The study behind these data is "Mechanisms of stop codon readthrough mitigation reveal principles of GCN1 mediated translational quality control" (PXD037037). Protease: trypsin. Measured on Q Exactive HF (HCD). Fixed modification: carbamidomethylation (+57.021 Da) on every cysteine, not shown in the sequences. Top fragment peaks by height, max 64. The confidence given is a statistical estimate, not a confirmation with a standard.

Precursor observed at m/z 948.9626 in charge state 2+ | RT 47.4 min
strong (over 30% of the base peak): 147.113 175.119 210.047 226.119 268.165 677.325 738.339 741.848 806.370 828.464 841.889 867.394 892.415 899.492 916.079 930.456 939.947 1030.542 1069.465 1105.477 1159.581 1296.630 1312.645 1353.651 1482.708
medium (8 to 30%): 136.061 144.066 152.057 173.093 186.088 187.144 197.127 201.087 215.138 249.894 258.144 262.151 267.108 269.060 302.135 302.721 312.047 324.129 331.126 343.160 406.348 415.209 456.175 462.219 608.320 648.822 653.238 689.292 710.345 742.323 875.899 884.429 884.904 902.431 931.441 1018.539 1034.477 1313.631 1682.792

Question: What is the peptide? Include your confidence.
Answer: {"LTAEEGHEMAPLREGEK": "very high"}

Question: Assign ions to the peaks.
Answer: 147.113 is y1, 173.093 is internal TA, 187.144 is a2, 197.127 is b2-H2O, 201.087 is internal AE, 215.138 is b2, 258.144 is y2-H2O, 267.108 is internal HE, 268.165 is b3-H2O, 302.135 is internal TAE, 324.129 is internal EGH, 462.219 is y4, 648.822 is y11++, 677.325 is y12++, 710.345 is a7, 738.339 is b7, 741.848 is y13++, 806.370 is y14++, 828.464 is y7, 841.889 is y15++, 867.394 is b8, 875.899 is b16++, 892.415 is y16++, 899.492 is y8, 939.947 is precursor-H2O++, 1030.542 is y9, 1069.465 is b10, 1159.581 is y10, 1296.630 is y11, 1353.651 is y12, 1482.708 is y13, 1682.792 is y15

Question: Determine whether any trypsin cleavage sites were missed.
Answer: 1: after R13.